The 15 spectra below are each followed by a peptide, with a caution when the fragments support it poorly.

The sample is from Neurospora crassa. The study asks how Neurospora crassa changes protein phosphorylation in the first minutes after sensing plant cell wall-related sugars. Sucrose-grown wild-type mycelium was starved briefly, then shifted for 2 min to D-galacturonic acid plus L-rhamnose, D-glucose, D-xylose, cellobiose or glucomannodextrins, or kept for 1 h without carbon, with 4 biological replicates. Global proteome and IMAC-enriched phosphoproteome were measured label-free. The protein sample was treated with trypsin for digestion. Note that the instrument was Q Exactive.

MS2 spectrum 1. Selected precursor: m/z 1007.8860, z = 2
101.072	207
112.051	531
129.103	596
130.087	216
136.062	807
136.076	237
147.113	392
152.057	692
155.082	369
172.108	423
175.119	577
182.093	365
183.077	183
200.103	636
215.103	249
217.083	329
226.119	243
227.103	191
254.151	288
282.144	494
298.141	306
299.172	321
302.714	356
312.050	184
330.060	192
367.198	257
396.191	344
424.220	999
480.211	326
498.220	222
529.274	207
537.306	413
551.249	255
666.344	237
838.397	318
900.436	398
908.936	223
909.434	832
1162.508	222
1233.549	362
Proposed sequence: QAVDTAAS[Phospho]S[Phospho]DAGDEIGGYK
Confidence: highly likely, 90%
Competing matches: QAVDT[Phospho]AAS[Phospho]SDAGDEIGGYK - less likely, 5%
The site of the modification is ambiguous.
Marked peaks, assuming the first:
424.220  y4
909.434  y9
200.103  b2
129.103  y1-H2O
282.144  b3-NH3
172.108  a2
537.306  y5
147.113  y1
182.093  b2-H2O
396.191  b4-H2O
217.083  internal DT
299.172  b3
838.397  y8
367.198  y3
215.103  internal VD
136.076  imm. Y
666.344  y6
498.220  b5-NH3
130.087  y1-NH3
101.072  a1
183.077  b2-NH3

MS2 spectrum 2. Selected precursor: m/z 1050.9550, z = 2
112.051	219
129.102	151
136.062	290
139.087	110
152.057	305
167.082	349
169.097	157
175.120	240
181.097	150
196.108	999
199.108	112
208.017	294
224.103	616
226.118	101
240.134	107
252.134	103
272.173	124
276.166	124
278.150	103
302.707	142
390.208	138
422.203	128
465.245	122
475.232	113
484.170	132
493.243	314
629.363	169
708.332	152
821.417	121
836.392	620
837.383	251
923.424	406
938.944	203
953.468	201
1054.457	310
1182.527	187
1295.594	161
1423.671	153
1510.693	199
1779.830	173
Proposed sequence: GS[Phospho]PPTASGALQMSPGYENTR
Confidence: almost certain, 99%
Competing matches: none close
Marked peaks:
836.392  y7
224.103  b3-H3PO4
923.424  y8
493.243  b6-H3PO4
1054.457  y9
175.120  y1
938.944  y18^2
1510.693  y14
1182.527  y10
1779.830  y17
1295.594  y11
1423.671  y13
708.332  b9-H3PO4
181.097  internal PT-H2O
390.208  y3
422.203  b5-H3PO4
276.166  y2
821.417  b10-H3PO4
199.108  internal PT

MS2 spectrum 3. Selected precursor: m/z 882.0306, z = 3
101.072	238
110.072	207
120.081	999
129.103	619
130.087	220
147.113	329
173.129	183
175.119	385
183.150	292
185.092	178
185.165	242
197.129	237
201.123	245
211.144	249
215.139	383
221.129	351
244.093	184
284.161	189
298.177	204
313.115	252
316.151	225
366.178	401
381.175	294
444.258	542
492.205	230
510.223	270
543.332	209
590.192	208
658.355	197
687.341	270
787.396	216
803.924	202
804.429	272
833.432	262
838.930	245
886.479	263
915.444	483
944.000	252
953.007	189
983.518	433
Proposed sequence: LEEDHEEDETGVTFGS[Phospho]DIEDAVK
Confidence: about even, 55%
Competing matches: none close
Marked peaks:
120.081  imm. F
129.103  y1-H2O
915.444  y9-H3PO4
215.139  a2
147.113  y1
130.087  y1-NH3
110.072  imm. H

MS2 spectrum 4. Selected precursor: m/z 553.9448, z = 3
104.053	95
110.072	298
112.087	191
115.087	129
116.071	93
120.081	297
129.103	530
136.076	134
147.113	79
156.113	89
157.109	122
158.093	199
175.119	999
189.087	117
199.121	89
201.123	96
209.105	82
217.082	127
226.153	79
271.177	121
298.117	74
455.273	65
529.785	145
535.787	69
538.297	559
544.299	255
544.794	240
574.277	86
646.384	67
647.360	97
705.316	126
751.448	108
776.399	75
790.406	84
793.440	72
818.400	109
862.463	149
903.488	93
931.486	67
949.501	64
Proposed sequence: TTDILSSIS[Phospho]TTLTAR
Confidence: less likely, 20%
Competing matches: TTDILSSIST[Phospho]TLTAR - less likely, 10%; TTDILSS[Phospho]ISTTLTAR - less likely, 10%; TTDILS[Phospho]SISTTLTAR - less likely, 5%
The site of the modification is ambiguous.
Marked peaks, assuming the first:
175.119  y1
544.299  b5
158.093  y1-NH3
112.087  imm. R-NH3
157.109  y1-H2O

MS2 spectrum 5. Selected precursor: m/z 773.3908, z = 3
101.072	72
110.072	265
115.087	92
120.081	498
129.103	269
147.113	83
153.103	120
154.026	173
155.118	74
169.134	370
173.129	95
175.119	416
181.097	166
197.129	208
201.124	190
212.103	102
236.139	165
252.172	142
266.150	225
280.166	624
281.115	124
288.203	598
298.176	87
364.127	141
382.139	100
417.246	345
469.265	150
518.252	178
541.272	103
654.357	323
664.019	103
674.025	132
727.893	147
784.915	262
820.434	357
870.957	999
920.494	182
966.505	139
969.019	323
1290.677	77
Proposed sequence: LST[Phospho]PVTANFPNIPRPTDELR
Confidence: highly likely, 95%
Competing matches: none close
Marked peaks:
870.957  y15^2
280.166  internal PVT-H2O
288.203  y2
120.081  imm. F
175.119  y1
169.134  internal PV-CO
820.434  y14^2
417.246  y3
654.357  y11^2
969.019  y17^2
784.915  y13^2
197.129  internal PV
201.124  b2
920.494  y16^2
727.893  y12^2
364.127  b3-H2O
966.505  y8-NH3
212.103  internal PN
382.139  b3
173.129  a2
298.176  internal PVT
1290.677  y11-NH3

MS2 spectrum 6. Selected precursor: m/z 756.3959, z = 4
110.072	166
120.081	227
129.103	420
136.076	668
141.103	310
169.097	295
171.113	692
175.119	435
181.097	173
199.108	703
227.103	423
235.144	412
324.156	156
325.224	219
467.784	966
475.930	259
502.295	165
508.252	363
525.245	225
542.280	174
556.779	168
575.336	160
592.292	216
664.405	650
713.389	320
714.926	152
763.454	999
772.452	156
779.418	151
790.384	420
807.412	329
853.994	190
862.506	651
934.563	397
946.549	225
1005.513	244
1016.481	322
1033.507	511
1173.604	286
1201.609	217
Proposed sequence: QEQRPPAPEPAPTPTPVKS[Phospho]PPRGPAALR
Confidence: highly likely, 90%
Competing matches: none close
Marked peaks:
763.454  y15-H3PO4^2
467.784  y9^2
199.108  internal PT
171.113  internal PT-CO
862.506  y17-H3PO4^2
664.405  y13-H3PO4^2
1033.507  b9
175.119  y1
227.103  internal PE
790.384  b7-NH3
934.563  y9
508.252  b9-H2O^2
807.412  b7
1016.481  b9-NH3
713.389  y13^2
141.103  internal PA-CO
169.097  internal PA
1173.604  a11
475.930  y13^3
1005.513  a9
525.245  b4-NH3
946.549  y19-H3PO4^2
325.224  internal PVK
1201.609  b11
592.292  b11-H2O^2
542.280  y10-H2O^2
181.097  internal PT-H2O
556.779  b10-H2O^2
502.295  y10-H3PO4^2
324.156  internal PEP
714.926  y14-H3PO4^2
779.418  a7

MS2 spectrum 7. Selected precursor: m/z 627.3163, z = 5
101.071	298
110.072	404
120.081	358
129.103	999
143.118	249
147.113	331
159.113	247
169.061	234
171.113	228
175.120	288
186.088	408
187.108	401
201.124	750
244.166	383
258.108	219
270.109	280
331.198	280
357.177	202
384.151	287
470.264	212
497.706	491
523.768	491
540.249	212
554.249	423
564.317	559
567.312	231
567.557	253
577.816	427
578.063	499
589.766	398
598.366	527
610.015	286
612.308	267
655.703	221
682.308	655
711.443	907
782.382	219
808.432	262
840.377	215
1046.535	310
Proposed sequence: KLGLDAILGQSSTAVSNTDGKTS[Phospho]PVGSHSPK
Confidence: less likely, 15%
Competing matches: KLGLDAILGQS[Phospho]STAVSNTDGKTSPVGSHSPK - less likely, 15%; KLGLDAILGQSS[Phospho]TAVSNTDGKTSPVGSHSPK - less likely, 10%; KLGLDAILGQSSTAVS[Phospho]NTDGKTSPVGSHSPK - less likely, 5%
The site of the modification is ambiguous.
Marked peaks, assuming the first:
129.103  y1-H2O
711.443  b7
110.072  imm. H
244.166  y2
147.113  y1
101.071  imm. Q
331.198  y3
612.308  y6
808.432  y8
357.177  internal GLDA

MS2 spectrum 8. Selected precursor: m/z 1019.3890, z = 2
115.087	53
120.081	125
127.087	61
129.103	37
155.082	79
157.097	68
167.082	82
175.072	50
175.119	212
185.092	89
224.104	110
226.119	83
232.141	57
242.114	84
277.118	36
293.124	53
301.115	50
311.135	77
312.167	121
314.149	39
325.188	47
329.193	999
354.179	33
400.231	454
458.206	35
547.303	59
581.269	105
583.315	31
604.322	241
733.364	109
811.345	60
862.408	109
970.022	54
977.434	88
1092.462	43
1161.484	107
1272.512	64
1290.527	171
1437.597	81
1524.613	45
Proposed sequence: SSSGPSFES[Phospho]DDEEGFAPGR
Confidence: almost certain, 99%
Competing matches: none close
Marked peaks:
329.193  y3
400.231  y4
604.322  y6
175.119  y1
1290.527  y12-H3PO4
120.081  imm. F
312.167  y3-NH3
224.104  internal SGP-H2O
733.364  y7
862.408  y8
1161.484  y11-H3PO4
185.092  internal PS
977.434  y9
242.114  internal SGP
226.119  internal APG
167.082  internal PS-H2O
1437.597  y13-H3PO4
155.082  internal GP
157.097  internal PS-CO
127.087  internal GP-CO
811.345  y15-H3PO4^2
547.303  y5
232.141  y2
175.072  b2
301.115  b4-H2O
1092.462  y10
277.118  internal FE

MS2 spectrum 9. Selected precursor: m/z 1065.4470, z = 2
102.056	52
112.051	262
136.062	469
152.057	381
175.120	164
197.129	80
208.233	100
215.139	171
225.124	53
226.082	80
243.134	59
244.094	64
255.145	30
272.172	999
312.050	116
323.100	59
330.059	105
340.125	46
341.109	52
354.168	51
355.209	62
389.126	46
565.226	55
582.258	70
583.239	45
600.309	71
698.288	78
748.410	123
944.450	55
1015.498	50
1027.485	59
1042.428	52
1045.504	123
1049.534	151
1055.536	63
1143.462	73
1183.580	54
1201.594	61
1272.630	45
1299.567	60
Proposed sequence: EIENNC[Carbamidomethyl]AGVTTQDGTST[Phospho]PR
Confidence: highly likely, 95%
Competing matches: none close
Marked peaks:
272.172  y2
215.139  a2
175.120  y1
1045.504  y10-H3PO4
226.082  internal EN-H2O
698.288  y6
1143.462  y10
600.309  y6-H3PO4
582.258  b5-H2O
244.094  internal EN
355.209  y3-H3PO4
1201.594  y12-H3PO4
1299.567  y12
243.134  b2
944.450  y9-H3PO4
225.124  b2-H2O
1042.428  y9
102.056  a1
354.168  b3-H2O
389.126  internal NNC[Carbamidomethyl]
1272.630  y13-H3PO4
583.239  b5-NH3
255.145  y2-NH3

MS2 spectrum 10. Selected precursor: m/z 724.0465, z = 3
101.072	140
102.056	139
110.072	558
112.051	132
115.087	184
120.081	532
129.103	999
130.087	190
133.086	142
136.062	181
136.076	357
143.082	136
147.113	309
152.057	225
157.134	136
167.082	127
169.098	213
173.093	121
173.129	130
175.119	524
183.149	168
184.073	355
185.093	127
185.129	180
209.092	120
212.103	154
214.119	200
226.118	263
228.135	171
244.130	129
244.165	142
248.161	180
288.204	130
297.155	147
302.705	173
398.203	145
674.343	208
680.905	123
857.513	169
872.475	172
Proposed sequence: DKATGAS[Phospho]VPVGIHPSNVVITK
Confidence: more likely than not, 70%
Competing matches: DKAT[Phospho]GASVPVGIHPSNVVITK - less likely, 20%
The site of the modification is ambiguous.
Marked peaks, assuming the first:
129.103  y1-H2O
110.072  imm. H
147.113  y1
226.118  b2-H2O
130.087  y1-NH3
248.161  y2
857.513  y8
297.155  b3-H2O
398.203  b4-H2O
244.130  b2
680.905  y13^2

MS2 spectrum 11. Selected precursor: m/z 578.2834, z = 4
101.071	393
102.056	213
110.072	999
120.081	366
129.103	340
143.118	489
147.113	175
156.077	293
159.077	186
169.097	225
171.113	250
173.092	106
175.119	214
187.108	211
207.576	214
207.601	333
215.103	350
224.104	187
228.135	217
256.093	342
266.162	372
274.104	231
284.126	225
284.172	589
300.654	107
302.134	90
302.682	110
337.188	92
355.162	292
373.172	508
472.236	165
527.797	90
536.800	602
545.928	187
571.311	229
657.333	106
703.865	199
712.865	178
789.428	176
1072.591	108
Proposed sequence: VDSAVQGLEATS[Phospho]PPKESHIHK
Confidence: highly likely, 90%
Competing matches: none close
Marked peaks:
110.072  imm. H
536.800  y9^2
284.172  y2
373.172  b4
143.118  internal AV-CO
101.071  imm. Q
266.162  y2-H2O
215.103  b2
256.093  internal DSA-H2O
129.103  y1-H2O
355.162  b4-H2O
171.113  internal AV
274.104  internal DSA
571.311  y10-H3PO4^2
284.126  b3-H2O
228.135  internal VQ
102.056  imm. E
187.108  a2
159.077  internal SA
147.113  y1
472.236  b5
1072.591  y9
173.092  internal AT
527.797  y9-H2O^2
302.134  b3

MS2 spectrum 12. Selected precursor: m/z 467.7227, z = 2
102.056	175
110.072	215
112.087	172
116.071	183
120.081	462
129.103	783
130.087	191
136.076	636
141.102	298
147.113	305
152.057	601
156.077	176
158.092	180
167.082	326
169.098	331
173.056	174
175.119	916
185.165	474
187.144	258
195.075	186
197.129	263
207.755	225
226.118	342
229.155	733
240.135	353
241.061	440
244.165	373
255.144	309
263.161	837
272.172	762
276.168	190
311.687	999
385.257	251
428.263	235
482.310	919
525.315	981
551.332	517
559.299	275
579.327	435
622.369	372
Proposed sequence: TS[Phospho]SPLPPR
Confidence: about even, 45%
Competing matches: TSS[Phospho]PLPPR - less likely, 35%; T[Phospho]SSPLPPR - less likely, 5%
The site of the modification is ambiguous.
Marked peaks, assuming the first:
482.310  y4
175.119  y1
272.172  y2
241.061  a2
255.144  y2-NH3
158.092  y1-NH3
112.087  imm. R-NH3

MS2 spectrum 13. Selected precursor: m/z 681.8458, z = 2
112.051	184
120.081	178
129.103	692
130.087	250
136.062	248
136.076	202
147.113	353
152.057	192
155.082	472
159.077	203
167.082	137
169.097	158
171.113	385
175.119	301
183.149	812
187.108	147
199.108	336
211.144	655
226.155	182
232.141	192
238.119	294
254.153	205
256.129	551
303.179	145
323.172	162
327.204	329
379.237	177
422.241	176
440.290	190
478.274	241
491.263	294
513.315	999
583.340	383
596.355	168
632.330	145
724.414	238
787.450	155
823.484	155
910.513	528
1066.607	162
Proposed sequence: TPGVSVQT[Phospho]PLAGR
Confidence: almost certain, 99%
Competing matches: none close
Marked peaks:
513.315  y5
256.129  b3
910.513  y9-H3PO4
171.113  a2
199.108  b2
175.119  y1
238.119  b3-H2O
724.414  y7-H3PO4
232.141  y2
596.355  y6-H3PO4
1066.607  y11-H3PO4
823.484  y8-H3PO4
303.179  y3

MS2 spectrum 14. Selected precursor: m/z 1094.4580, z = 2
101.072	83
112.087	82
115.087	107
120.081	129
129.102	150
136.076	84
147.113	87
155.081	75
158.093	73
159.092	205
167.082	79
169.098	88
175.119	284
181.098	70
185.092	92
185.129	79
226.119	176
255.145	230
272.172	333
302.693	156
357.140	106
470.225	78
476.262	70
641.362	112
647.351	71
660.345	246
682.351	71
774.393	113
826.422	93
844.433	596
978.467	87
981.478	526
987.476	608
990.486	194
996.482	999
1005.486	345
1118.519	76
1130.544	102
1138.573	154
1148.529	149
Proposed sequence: [Gln->pyro-Glu]-QFWPS[Phospho]SRPQS[Phospho]PSPSGFPR
Confidence: about even, 50%
Competing matches: [Gln->pyro-Glu]-QFWPSS[Phospho]RPQS[Phospho]PSPSGFPR - about even, 40%
The site of the modification is ambiguous.
Marked peaks, assuming the first:
844.433  y8
272.172  y2
175.119  y1
660.345  y6
255.145  y2-NH3
159.092  imm. W
1138.573  y11-H3PO4
120.081  imm. F
826.422  y8-H2O
101.072  imm. Q
112.087  imm. R-NH3
158.093  y1-NH3
476.262  y4

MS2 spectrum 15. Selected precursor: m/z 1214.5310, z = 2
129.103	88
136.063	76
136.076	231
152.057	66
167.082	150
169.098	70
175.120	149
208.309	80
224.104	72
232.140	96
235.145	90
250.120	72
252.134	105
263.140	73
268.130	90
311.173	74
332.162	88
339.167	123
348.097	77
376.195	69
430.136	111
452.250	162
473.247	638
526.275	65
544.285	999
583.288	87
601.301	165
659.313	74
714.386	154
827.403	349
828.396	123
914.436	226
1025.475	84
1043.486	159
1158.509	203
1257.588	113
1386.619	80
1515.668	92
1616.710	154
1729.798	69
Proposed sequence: YVS[Phospho]PTALTEEVDESPADAPGSGR
Confidence: almost certain, 98%
Competing matches: none close
Marked peaks:
544.285  y6
473.247  y5
827.403  y9
136.076  imm. Y
914.436  y10
1158.509  y12
601.301  b6-H3PO4
1043.486  y11
714.386  b7-H3PO4
1616.710  y16
175.120  y1
1257.588  y13
430.136  b3
232.140  y2
1515.668  y15
235.145  a2
332.162  b3-H3PO4
1025.475  y11-H2O
1386.619  y14
659.313  y7
263.140  b2
169.098  internal PA
1729.798  y17
376.195  y4
526.275  y6-H2O